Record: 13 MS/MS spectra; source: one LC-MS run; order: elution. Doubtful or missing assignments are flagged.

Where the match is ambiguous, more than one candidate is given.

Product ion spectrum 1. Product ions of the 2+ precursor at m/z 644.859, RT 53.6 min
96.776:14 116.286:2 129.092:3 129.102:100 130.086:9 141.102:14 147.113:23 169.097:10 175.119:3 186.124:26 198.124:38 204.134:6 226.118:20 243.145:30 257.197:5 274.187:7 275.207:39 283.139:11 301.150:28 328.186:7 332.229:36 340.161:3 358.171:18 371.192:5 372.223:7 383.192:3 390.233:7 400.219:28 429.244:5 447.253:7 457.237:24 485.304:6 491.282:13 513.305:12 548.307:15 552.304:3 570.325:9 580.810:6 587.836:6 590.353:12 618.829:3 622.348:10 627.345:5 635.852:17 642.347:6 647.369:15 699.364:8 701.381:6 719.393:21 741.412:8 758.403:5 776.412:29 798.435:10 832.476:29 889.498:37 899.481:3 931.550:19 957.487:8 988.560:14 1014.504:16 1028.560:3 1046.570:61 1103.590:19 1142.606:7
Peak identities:
147.113 y1 +K
275.207 y2 +K
390.233 y3 +D
491.282 y4 +T
590.353 y5 +V
719.393 y6 +E
832.476 y7 +I
931.550 y8 +V
1046.570 y9 +D
587.836 y10++ +K
243.145 b2 +[Carbamidomethyl]-GK
358.171 b3 +D
457.237 b4 +V
570.325 b5 +I
699.364 b6 +E
798.435 b7 +V
899.481 b8 +T
1014.504 b9 +D
1142.606 b10 +K
129.102 y1-H2O
130.086 y1-NH3
257.197 y2-H2O
372.223 y3-H2O
701.381 y6-H2O
1028.560 y9-H2O
226.118 b2-NH3
340.161 b3-H2O
429.244 a4
635.852 p-H2O++
328.186 int DVI
Peptide candidates:
- [Carbamidomethyl]-GKDVIEVTDKK - 0.50
- GK[Carbamidomethyl]DVIEVTDKK - 0.10
- none of these - 0.40

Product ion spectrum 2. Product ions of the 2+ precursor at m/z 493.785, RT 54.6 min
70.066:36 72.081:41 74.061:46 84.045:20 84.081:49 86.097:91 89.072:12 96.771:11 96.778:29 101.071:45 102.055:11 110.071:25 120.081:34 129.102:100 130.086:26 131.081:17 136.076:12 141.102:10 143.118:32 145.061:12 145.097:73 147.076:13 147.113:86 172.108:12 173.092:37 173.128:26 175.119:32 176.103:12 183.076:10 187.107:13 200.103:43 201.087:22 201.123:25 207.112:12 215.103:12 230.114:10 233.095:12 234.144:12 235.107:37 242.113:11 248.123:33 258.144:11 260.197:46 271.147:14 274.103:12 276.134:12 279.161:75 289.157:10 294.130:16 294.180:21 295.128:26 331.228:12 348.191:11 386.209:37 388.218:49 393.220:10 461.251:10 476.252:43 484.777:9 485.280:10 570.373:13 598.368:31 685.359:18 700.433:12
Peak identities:
147.113 y1 +K
700.433 y7
129.102 y1-H2O
130.086 y1-NH3
258.144 y2-NH3
131.081 a1
484.777 p-H2O++
485.280 p-NH3++
72.081 immonium V
74.061 immonium T
84.045 immonium Q-NH3
84.081 immonium K-NH3
86.097 immonium L/I
101.071 immonium Q
Peptide candidates:
- [Carbamidomethyl]-TQAVIAAQK - 0.20
- TRRAQAQR - 0.05
- none of these - 0.75

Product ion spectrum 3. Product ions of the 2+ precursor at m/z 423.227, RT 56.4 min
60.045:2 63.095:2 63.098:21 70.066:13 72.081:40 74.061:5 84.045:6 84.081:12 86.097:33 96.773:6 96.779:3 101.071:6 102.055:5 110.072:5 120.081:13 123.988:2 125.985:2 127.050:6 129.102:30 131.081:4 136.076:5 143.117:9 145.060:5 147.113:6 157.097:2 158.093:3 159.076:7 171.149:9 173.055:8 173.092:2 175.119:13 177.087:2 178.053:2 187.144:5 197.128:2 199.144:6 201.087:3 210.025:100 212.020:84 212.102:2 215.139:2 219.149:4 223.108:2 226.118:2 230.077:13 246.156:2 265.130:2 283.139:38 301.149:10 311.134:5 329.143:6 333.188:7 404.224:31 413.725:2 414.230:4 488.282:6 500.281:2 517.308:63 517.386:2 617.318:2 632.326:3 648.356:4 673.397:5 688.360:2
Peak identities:
175.119 y1 +R
246.156 y2 +A
333.188 y3 +S
404.224 y4 +A
517.308 y5 +I
673.397 y7 +GV
173.055 b2 +GD
230.077 b3 +G
329.143 b4 +V
158.093 y1-NH3
500.281 y5-NH3
311.134 b4-H2O
145.060 a2
301.149 a4
60.045 immonium S
72.081 immonium V
86.097 immonium L/I
Peptide candidates:
- GDGVIASAR - 0.99
Formula: C34H60N12O13
Explained intensity: 35%
Peptide ends: one end was not made by the enzyme

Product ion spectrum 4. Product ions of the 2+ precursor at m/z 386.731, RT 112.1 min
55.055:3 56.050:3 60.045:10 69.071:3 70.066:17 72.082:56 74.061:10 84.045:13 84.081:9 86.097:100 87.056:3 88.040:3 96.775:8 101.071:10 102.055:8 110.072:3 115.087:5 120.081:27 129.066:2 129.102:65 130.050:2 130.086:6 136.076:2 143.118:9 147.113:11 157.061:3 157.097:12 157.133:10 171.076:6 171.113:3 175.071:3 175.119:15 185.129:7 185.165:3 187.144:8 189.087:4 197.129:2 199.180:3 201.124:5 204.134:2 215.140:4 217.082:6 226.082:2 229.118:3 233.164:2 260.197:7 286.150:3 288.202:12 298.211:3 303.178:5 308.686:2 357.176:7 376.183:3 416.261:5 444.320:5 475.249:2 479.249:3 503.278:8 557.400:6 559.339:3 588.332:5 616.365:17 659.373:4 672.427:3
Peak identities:
147.113 y1 +K
376.183 y3 +ND
475.249 y4 +V
588.332 y5 +I
659.373 y6 +A
185.129 b2 +LA
298.211 b3 +I
129.102 y1-H2O
130.086 y1-NH3
157.133 a2
72.082 immonium V
84.081 immonium K-NH3
86.097 immonium L/I
87.056 immonium N
88.040 immonium D
Peptide candidates:
- LAIVNDK - 0.70
- none of these - 0.30

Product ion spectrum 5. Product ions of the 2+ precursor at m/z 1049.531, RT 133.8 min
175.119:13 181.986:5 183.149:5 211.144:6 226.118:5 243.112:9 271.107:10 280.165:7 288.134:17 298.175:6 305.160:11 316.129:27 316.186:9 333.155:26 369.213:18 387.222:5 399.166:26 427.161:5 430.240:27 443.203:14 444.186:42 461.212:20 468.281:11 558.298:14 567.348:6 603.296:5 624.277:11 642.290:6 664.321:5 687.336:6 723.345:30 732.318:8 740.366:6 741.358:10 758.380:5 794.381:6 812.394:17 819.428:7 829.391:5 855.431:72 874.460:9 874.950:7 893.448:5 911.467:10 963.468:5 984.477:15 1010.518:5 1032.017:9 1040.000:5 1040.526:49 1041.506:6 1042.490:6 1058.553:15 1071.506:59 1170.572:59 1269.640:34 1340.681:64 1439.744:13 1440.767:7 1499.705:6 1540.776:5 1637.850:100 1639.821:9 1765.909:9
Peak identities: none made
Peptide candidates: unassigned

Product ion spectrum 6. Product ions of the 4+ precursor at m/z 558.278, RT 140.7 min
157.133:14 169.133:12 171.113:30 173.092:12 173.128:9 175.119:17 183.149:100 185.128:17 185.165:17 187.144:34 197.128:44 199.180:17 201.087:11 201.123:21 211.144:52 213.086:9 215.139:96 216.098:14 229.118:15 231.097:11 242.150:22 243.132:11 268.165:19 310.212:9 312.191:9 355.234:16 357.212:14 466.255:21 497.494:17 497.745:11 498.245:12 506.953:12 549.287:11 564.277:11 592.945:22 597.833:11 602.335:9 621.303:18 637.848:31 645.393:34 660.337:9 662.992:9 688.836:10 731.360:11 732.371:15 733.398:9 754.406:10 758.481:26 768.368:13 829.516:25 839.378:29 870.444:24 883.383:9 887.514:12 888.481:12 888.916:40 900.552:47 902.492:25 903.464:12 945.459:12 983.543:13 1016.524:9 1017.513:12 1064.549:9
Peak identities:
564.277 y5
621.303 y6 +G
768.368 y7 +F
883.383 y8 +D
688.836 y12++
839.378 y15++ +ADD
888.916 y16++ +V
592.945 y16+++
945.459 y17++ +I
662.992 y18+++ +P
497.494 y18++++
243.132 b2 +EI
731.360 b13++
497.745 y9-NH3++
215.139 a2
312.191 a3
216.098 int GTG
310.212 int PIV
357.212 int VEK
498.245 y9-NH3++ M+1
Peptide candidates:
- EIPIVADDHVEKDFGTGC[Carbamidomethyl]VK with an M+1 precursor - 0.90
Formula: C97H153N25O33S
Explained intensity: 30%

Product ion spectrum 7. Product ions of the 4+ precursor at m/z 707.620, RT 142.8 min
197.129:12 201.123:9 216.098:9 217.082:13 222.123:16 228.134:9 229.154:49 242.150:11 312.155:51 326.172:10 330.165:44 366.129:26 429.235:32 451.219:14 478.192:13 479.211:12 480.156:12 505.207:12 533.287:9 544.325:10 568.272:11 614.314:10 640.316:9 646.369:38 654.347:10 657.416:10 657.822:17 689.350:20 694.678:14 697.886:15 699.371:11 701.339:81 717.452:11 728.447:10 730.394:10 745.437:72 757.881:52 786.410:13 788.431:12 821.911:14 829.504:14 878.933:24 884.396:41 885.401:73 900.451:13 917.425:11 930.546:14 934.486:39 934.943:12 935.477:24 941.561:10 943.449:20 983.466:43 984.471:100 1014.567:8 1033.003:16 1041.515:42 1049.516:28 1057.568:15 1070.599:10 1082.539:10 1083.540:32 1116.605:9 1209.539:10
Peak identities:
614.314 y10++
657.822 y11++ +S
701.339 y12++ +S
757.881 y13++ +L
821.911 y14++ +Q
878.933 y15++ +N
943.449 y16++ +E
1041.515 y18++ +PV
694.678 y18+++
533.287 b4
646.369 b5 +L
745.437 b6 +V
941.561 b8 +PV
1070.599 b9 +E
934.943 y16-NH3++
984.471 y17-NH3++
1033.003 y18-NH3++
1082.539 y19-NH3++
326.172 int PVE
568.272 int PVENQ
Peptide candidates:
- YRVNLVPVENQLSSGQPVEEEQRR with an M+1 precursor - 0.90
Formula: C120H196N38O41
Explained intensity: 40%

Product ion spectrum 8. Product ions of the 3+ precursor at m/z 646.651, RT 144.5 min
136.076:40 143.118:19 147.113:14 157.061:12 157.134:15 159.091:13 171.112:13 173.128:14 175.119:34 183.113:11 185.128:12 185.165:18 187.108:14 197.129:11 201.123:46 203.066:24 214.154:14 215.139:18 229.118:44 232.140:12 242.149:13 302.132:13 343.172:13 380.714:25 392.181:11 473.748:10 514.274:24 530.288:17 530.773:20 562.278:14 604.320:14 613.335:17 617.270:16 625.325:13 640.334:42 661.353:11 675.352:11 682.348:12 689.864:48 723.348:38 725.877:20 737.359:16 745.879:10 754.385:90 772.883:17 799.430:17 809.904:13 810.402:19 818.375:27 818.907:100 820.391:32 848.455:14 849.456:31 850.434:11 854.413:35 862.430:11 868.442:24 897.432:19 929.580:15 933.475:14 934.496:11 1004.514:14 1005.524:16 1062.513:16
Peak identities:
175.119 y1 +R
604.320 y5
380.714 y6++ +R
473.748 y8++ +AD
530.288 y9++ +L
661.353 y11++ +VY
754.385 y12++ +E[Carbamidomethyl]
818.907 y13++ +E
868.442 y14++ +V
203.066 b2 +SD
302.132 b3 +V
745.879 y12-NH3++
809.904 y13-H2O++
343.172 int ADR
136.076 immonium Y
810.402 y13-H2O++ M+1
Peptide candidates:
- SDVEE[Carbamidomethyl]VYLADRPANFR - 0.20
- SDVEEVYLAD[Carbamidomethyl]RPANFR - 0.10
- SDVE[Carbamidomethyl]EVYLADRPANFR - 0.05
- none of these - 0.65

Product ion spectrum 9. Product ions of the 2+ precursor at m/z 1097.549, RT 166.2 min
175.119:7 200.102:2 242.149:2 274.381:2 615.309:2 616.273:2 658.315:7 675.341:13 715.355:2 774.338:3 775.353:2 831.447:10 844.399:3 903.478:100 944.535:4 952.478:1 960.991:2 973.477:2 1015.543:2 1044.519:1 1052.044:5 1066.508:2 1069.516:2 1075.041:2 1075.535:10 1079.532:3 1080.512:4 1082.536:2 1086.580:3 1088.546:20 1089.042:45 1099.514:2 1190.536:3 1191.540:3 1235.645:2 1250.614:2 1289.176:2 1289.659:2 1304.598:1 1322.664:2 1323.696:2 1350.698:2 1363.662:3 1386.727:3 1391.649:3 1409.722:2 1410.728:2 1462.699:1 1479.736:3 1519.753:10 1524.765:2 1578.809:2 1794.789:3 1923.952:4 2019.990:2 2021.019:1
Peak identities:
175.119 y1 +R
675.341 y7
1015.543 y11
1086.580 y12 +A
1350.698 y14 +TY
1479.736 y15 +E
903.478 y18++ +GLR
960.991 y19++ +N[Deamidated]
715.355 b6
844.399 b7 +E
1363.662 b12
1519.753 b14 +GV
2019.990 b20
658.315 y7-NH3
1462.699 y15-NH3
952.478 y19-NH3++
1088.546 p-H2O++
1089.042 p-NH3++
242.149 int ALG
Peptide candidates:
- C[Carbamidomethyl]LN[Deamidated]GLRETYAALGVPTGSASR - 0.99
Formula: C92H152N28O32S
Explained intensity: 70%

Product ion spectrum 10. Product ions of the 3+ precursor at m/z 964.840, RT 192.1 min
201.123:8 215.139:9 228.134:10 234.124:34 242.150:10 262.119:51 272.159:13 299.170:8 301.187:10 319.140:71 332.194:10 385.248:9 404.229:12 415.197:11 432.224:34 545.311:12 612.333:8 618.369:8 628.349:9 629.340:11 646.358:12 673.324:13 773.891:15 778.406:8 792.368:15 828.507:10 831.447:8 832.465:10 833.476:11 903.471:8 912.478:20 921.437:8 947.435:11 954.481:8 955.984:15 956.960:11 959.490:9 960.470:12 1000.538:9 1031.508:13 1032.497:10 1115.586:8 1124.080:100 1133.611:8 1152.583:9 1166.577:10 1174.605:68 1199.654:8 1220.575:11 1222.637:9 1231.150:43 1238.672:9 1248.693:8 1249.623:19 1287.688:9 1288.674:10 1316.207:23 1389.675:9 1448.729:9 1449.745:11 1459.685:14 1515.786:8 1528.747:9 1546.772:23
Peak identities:
332.194 y3 +QGK
828.507 y8
1248.693 y12
954.481 y17++
1124.080 y20++ +PIE
1174.605 y21++ +T
1231.150 y22++ +L
1287.688 y23++ +L
1316.207 y24++ +G
262.119 b2 +NF
319.140 b3 +G
432.224 b4 +L
545.311 b5 +L
646.358 b6 +T
1515.786 b13
1222.637 y22-NH3++
415.197 b4-NH3
628.349 b6-H2O
234.124 a2
404.229 a4
215.139 int LT
228.134 int GVA
242.150 int LQ
299.170 int LQG
385.248 int GLLT
Peptide candidates:
- NFGLLTPIEQH[Carbamidomethyl]HAETYGVALQALQGK - 0.15
- NFGLLTPIEQHH[Carbamidomethyl]AETYGVALQALQGK - 0.15
- none of these - 0.70

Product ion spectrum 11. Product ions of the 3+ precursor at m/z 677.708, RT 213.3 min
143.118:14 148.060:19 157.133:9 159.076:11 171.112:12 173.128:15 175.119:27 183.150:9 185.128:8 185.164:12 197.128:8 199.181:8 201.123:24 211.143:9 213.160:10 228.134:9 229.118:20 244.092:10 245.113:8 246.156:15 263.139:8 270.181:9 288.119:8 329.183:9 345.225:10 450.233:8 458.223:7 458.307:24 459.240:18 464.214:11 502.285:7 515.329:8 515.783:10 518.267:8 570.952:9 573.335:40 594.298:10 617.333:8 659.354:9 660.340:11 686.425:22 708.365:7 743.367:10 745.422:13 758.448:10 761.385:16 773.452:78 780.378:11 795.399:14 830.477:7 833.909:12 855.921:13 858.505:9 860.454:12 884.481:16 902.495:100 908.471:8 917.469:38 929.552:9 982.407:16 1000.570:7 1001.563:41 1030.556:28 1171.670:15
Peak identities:
175.119 y1 +R
246.156 y2 +A
345.225 y3 +V
458.307 y4 +L
573.335 y5 +D
686.425 y6 +L
773.452 y7 +S
902.495 y8 +E
1001.563 y9 +V
1171.670 y11 +GL
464.214 b4
660.340 b6 +PV
761.385 b7 +T
860.454 b8 +V
917.469 b9 +G
459.240 b9++
1030.556 b10 +L
515.783 b10++
884.481 y8-H2O
743.367 b7-H2O
450.233 b9-H2O++
143.118 int GL-CO
171.112 int GL
173.128 int VT-CO
185.164 int LV-CO
197.128 int PV
201.123 int VT
213.160 int LV
229.118 int VE
270.181 int VGL
Peptide candidates:
- YGKDPVTVGLVESLDLVAR - 0.99
Formula: C91H151N23O29
Explained intensity: 67%
Peptide ends: one end was not made by the enzyme

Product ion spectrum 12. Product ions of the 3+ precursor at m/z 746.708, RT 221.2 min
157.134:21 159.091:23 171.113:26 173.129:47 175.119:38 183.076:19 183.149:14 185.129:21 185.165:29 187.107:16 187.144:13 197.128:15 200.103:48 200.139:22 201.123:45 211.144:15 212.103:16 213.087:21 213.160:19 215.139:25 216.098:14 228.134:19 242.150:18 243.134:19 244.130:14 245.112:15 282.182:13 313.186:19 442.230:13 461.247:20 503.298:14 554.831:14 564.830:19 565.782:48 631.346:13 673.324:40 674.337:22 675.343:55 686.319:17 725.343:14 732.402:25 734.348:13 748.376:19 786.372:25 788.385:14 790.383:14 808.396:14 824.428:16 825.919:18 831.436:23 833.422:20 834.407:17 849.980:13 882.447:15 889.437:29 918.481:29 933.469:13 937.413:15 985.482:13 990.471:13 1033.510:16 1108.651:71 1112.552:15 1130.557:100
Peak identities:
175.119 y1 +R
503.298 y4 +TQV
631.346 y5 +Q
732.402 y6 +T
918.481 y7 +W
1033.510 y8 +D
1130.557 y9 +P
565.782 y9++
201.123 b2 +TV
808.396 b7
1112.552 y9-H2O
790.383 b7-H2O
990.471 b9-H2O
173.129 a2
159.091 immonium W
Peptide candidates:
- TVIDTMFEAVPDWTQTQVR with an M+1 precursor - 0.90
Formula: C99H153N25O32S
Explained intensity: 31%

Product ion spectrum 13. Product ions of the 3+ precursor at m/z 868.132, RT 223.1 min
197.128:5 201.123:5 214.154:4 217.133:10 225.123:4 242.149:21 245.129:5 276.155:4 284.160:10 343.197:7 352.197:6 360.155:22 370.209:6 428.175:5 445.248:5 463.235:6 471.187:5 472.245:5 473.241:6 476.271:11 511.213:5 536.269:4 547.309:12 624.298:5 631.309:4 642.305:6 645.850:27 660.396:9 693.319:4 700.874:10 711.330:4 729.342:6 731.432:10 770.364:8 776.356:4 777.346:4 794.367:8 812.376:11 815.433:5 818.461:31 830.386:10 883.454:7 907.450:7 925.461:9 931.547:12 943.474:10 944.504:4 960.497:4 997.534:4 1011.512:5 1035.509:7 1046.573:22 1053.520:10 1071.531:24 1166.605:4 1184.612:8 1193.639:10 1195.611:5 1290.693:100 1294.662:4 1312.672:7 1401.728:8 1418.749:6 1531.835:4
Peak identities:
276.155 y2 +EK
476.271 y4 +SI
547.309 y5 +A
660.396 y6 +L
731.432 y7 +A
818.461 y8 +S
931.547 y9 +I
1046.573 y10 +D
1193.639 y11 +F
1290.693 y12 +P
645.850 y12++
1418.749 y13 +Q
1531.835 y14 +I
201.123 b2 +LS
729.342 b7
830.386 b8 +T
943.474 b9 +I
1071.531 b10 +Q
1184.612 b11 +I
1312.672 b12 +Q
1401.728 y13-NH3
700.874 y13-H2O++
284.160 b3-H2O
711.330 b7-H2O
812.376 b8-H2O
925.461 b9-H2O
1053.520 b10-H2O
1166.605 b11-H2O
1294.662 b12-H2O
214.154 int IQ-CO
217.133 int PF-CO
242.149 int IQ
245.129 int PF
343.197 int QTI
360.155 int PFD
370.209 int QIQ
428.175 int PDSQ
473.241 int PFDI
631.309 int PFDISA
642.305 int PDSQTI
Peptide candidates:
- LSTPDSQTIQIQPFDISALASIEK - 0.90
Formula: C115H188N28O40
Explained intensity: 80%
Peptide ends: one end was not made by the enzyme

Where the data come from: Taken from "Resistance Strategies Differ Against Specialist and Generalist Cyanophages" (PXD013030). The sample: organism: Synechococcus; treatment: cyanophage infection. Peptides were produced with trypsin as the protease. The peptide ions were fragmented by HCD; the mass spectrometer was Q Exactive.